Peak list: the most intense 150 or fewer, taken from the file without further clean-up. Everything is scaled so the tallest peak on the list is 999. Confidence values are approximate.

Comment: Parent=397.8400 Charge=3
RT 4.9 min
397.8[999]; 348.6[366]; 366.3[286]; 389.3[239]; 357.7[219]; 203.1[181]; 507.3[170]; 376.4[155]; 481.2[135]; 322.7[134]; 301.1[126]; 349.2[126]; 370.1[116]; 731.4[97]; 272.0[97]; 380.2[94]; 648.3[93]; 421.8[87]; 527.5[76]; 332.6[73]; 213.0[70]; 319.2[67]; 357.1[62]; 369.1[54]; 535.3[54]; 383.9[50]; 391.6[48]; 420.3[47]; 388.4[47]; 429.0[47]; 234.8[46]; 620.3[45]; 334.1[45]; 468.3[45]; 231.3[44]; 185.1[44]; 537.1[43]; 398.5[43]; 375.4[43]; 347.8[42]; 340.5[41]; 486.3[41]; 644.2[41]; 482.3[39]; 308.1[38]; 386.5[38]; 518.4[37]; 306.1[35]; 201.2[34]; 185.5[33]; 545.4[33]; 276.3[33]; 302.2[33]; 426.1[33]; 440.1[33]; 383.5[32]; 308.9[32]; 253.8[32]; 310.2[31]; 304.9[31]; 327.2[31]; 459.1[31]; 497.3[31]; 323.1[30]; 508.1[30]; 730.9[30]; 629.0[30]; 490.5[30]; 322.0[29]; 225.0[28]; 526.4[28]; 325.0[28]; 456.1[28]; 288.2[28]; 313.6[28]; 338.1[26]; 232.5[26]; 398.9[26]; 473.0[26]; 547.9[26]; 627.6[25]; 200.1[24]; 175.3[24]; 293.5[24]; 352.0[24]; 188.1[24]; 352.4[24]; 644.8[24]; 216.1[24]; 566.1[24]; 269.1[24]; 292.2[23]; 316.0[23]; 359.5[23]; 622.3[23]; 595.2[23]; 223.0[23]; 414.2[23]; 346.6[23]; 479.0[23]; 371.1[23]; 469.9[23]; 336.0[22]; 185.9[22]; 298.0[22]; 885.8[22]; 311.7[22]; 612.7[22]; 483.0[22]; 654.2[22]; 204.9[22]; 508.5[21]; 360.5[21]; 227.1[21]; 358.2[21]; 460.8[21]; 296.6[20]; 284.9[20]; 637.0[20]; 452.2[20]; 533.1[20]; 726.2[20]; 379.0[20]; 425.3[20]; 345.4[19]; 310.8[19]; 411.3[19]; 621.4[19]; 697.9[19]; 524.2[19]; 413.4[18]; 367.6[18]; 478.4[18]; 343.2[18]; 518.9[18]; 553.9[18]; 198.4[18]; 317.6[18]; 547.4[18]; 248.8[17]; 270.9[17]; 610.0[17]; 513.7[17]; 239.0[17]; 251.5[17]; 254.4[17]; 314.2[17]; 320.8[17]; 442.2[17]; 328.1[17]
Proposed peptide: TETESHSNMR
Reliability: 99%
Modified residues: none
Elemental formula: C45H74N16O20S
Calculated mass: 1190.4986 Da
Explained intensity: 15%
Cleavages seen: 7 of 9
Order not shown by the fragments: T1-E2, T3-E4
Ions assigned: 175.3 (y(1)), 203.1 (a(2)), 231.3 (b(2)), 306.1 (y(2)), 322.7 (y(5)++), 366.3 (y(6)++), 420.3 (y(3)), 481.2 (y(8)++), 507.3 (y(4)), 731.4 (y(6))

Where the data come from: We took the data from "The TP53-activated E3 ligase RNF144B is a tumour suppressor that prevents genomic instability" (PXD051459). Sample species: Mus musculus. Digestion enzyme: trypsin. Acquisition: HCD on Orbitrap Eclipse. Fragment masses are of low resolution, good to about 0.5 m/z.